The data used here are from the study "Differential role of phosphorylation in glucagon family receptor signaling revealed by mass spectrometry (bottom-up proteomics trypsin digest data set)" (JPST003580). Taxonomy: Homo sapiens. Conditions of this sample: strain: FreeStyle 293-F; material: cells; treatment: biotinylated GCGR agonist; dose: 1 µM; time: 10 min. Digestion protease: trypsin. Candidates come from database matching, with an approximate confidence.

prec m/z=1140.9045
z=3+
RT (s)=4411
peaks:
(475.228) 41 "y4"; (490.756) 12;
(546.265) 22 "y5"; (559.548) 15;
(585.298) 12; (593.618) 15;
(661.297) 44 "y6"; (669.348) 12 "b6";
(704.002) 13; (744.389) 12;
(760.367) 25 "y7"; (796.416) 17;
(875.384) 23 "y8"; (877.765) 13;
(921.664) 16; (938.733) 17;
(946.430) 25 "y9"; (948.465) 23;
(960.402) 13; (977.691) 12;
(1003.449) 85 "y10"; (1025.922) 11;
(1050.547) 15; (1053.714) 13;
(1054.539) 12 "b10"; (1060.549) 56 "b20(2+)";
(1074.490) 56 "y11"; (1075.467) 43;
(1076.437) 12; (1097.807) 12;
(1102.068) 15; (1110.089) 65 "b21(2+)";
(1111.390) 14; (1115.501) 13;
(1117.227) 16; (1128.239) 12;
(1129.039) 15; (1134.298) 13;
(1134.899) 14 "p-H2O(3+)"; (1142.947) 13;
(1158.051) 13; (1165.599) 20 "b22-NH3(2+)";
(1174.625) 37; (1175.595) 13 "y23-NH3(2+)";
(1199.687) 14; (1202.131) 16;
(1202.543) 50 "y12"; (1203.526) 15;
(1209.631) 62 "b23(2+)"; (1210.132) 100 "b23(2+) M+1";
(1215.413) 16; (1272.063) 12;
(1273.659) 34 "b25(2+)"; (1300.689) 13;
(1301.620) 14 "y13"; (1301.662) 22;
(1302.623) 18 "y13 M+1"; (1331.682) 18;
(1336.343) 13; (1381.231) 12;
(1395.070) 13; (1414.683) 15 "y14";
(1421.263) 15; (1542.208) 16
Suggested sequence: GNTPLWLASNGGHFDVVQLLVQAGADVDAADNR
Assignment confidence: strong, 90%
Modified residues: none; Chemical formula: C149H230N44O49; Calculated monoisotopic mass: 3419.6858 Da; Precursor error: +1.7 ppm; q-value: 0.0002; Source protein: Ankyrin repeat and KH domain-containing protein 1 (ANKHD1, Q8IWZ3); Order not fixed by the main ion series: G1-W6, L7-N10, G11-L19, A30-R33